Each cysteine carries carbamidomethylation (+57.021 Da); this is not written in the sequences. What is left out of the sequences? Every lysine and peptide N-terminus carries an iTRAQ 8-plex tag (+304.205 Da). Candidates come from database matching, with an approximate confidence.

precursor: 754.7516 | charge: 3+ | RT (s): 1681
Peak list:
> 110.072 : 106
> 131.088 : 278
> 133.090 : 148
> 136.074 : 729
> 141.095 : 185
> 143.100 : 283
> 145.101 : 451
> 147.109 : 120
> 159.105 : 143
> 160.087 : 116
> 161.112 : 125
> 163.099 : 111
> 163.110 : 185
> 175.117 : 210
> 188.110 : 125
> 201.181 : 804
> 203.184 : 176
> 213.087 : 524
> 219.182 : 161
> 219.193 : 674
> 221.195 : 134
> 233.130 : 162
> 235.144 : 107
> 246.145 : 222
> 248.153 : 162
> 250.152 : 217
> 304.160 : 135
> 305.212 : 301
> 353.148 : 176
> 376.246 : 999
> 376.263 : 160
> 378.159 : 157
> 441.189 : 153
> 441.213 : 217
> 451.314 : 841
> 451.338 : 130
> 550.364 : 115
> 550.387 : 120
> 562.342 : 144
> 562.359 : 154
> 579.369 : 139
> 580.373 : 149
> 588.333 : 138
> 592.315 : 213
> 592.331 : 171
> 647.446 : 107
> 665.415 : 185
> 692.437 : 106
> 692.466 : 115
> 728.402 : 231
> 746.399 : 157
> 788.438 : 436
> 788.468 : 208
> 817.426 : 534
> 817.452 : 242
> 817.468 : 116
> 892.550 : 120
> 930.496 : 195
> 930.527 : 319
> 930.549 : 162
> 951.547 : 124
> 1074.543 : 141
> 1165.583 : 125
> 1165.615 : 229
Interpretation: GTEPVYVDYVAVDVK (0.90)
Modifications: only the fixed ones | Calculated mass: 2261.2405 Da | Precursor error: -3.3 ppm | Share of listed intensity explained: 20% | Cleavages seen: 6 of 14 | Measured neutral mass: 2261.233 Da | Stretches of unproven order: G1-E3, P4-V5, Y6-D8, Y9-V12
Fragment matches:
immonium Y	136.074
whole tag	305.212
y1	451.314
y2	550.387
b3	592.331
y3	665.415
b5	788.438
b8	1165.615

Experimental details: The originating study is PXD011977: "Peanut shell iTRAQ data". Species: Arachis hypogaea. Conditions of this sample: run type: fraction series; material: shell; extract: high-pH reversed-phase peptide fraction; itraq channels: mixed treatment conditions. Enzyme used for proteolysis: trypsin. Note that the instrument was TripleTOF 5600.